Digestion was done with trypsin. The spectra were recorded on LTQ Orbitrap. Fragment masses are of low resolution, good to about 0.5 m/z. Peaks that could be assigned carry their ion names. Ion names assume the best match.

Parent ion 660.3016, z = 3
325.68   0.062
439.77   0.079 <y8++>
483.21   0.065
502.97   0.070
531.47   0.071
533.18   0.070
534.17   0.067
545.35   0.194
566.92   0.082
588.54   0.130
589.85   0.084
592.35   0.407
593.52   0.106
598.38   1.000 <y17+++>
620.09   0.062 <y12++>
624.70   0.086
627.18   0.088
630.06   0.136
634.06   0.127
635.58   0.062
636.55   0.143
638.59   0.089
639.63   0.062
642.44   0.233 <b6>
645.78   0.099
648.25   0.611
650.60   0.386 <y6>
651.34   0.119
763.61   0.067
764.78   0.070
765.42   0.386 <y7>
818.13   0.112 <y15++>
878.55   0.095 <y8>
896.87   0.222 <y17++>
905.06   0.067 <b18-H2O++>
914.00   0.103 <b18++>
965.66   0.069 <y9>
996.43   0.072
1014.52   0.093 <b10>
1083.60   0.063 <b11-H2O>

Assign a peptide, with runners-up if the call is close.
ADGTC[+57.0215]HVTTASLDGESSHK[+6.0201]
Estimated probability: 99%

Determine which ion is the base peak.
The ion at m/z 598.38 is y17+++, corresponding to the last 17 residues (GTCHVTTASLDGESSHK), charge 3+.

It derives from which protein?
Phospholipid-transporting ATPase IH (Atp11a, P98197), residues 172 to 190; number of other genes with the same peptide: 1.

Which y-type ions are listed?
y6, y7, y8, y9, y12, y15 and y17.

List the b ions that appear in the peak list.
b6, b10 and b18.